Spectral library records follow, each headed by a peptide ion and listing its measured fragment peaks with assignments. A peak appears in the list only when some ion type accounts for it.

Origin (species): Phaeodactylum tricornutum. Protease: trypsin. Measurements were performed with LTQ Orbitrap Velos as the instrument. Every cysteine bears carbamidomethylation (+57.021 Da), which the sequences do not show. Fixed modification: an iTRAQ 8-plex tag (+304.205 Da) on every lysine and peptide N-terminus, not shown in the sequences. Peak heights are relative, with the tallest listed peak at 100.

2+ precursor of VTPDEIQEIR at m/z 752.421
1199.625 100.0 b8-NH3;
999.510 90.7 y8;
404.277 87.8 b1;
175.119 86.1 y1;
787.431 85.0 y6;
288.203 77.8 y2;
1100.555 62.7 y9;
342.130 49.5 PDE internal;
658.389 32.4 y5;
505.329 26.9 b2;
443.177 19.6 TPDE internal;
376.283 16.9 a1;
455.213 16.9 PDEI internal;
545.305 16.5 y4;
271.177 16.4 y2-NH3;
902.461 14.5 y7;
846.444 13.3 b5;
487.314 11.9 b2-H2O;
371.191 11.7 EIQ internal;
314.134 11.4 TPD internal;
528.274 10.0 y4-NH3;
885.434 9.9 y7-NH3;
353.181 9.7 EIQ-H2O internal;
717.412 9.4 b4;
102.055 8.3 imm. E;
583.276 7.9 PDEIQ internal;
417.248 7.8 y3;
1083.518 7.7 y9-NH3;
112.087 6.6 imm. R-NH3;
769.415 6.5 y6-H2O;
1082.547 5.4 y9-H2O;
959.531 5.3 b6
Est. probability: 0.99

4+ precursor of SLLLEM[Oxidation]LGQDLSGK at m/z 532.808
595.369 100.0 y3;
618.410 83.5 b3;
508.337 80.1 y2;
505.326 60.3 b2;
731.493 38.1 b4;
1007.573 26.6 b6;
451.315 26.1 y1;
860.538 25.2 b5;
298.188 18.8 y3++;
392.242 16.6 b1;
414.198 15.7 LGQD internal;
301.114 15.4 GQD internal;
390.168 13.4 LEM[Oxidation] internal;
277.085 11.6 EM[Oxidation] internal;
823.479 10.8 y5;
1120.661 9.7 b7;
254.671 9.3 y2++;
708.455 8.8 y4;
305.210 7.6 intact tag;
1121.650 7.2 y8;
244.093 6.8 QD internal;
487.312 6.5 b2-H2O;
201.124 6.4 LS internal;
259.074 6.3 EM[Oxidation]-H2O internal;
261.127 6.0 M[Oxidation]L internal;
577.358 6.0 y3-H2O;
226.161 5.6 y1++;
233.131 5.3 M[Oxidation]L-CO internal;
372.158 5.2 LEM[Oxidation]-H2O internal;
1177.687 4.8 b8;
243.134 4.8 LE internal;
145.061 4.8 SG internal;
561.328 4.7 y8++;
590.416 4.7 a3;
102.055 4.6 imm. E;
186.087 4.4 GQ internal;
477.332 4.3 a2;
299.169 2.8 LGQ internal;
991.520 2.5 y7-NH3;
805.467 2.4 y5-H2O;
447.188 2.4 EM[Oxidation]LG internal;
951.545 2.3 y6;
446.205 2.2 M[Oxidation]LGQ internal;
101.071 2.2 imm. Q;
316.150 2.1 DLS internal;
229.115 2.1 DL internal
Est. probability: 0.99

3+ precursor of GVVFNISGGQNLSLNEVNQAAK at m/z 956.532
934.563 100.0 b6;
821.479 67.5 b5;
835.491 60.0 y5;
593.388 54.5 y3;
522.352 49.7 y2;
560.368 49.1 b3;
451.314 48.8 y1;
1377.751 45.4 b11;
1021.596 38.1 b7;
461.300 37.6 b2;
745.915 35.9 y11++;
1177.644 34.0 y8;
707.434 29.3 b4;
1490.824 20.2 b12;
689.374 19.9 y10++;
721.450 19.0 y4;
1263.695 18.8 b10;
1135.639 16.9 b9;
243.108 16.6 QN internal;
1078.614 13.9 b8;
1290.735 13.9 y9;
244.092 13.8 NE internal;
1063.605 13.7 y7;
305.209 12.6 intact tag;
967.511 9.7 y16++;
737.406 9.2 y11-NH3++;
362.229 9.1 b1;
467.788 8.9 y6++;
297.157 8.9 NIS-H2O internal;
201.123 8.4 IS internal;
704.414 7.8 y4-NH3;
433.303 7.4 a2;
330.140 7.2 SGGQ internal;
680.862 7.1 y10-NH3++;
1559.828 7.0 b13-H2O;
357.177 6.3 LNE internal;
958.999 6.1 y16-NH3++;
173.129 5.1 IS-CO internal;
1004.582 4.6 b7-NH3;
343.161 4.4 NEV internal;
917.533 4.4 b6-NH3;
818.475 4.2 y5-NH3;
314.146 3.7 NQA internal;
315.166 3.7 NIS internal;
1473.796 3.2 b12-NH3;
993.604 3.2 a7;
101.071 3.2 imm. Q
Est. probability: 0.99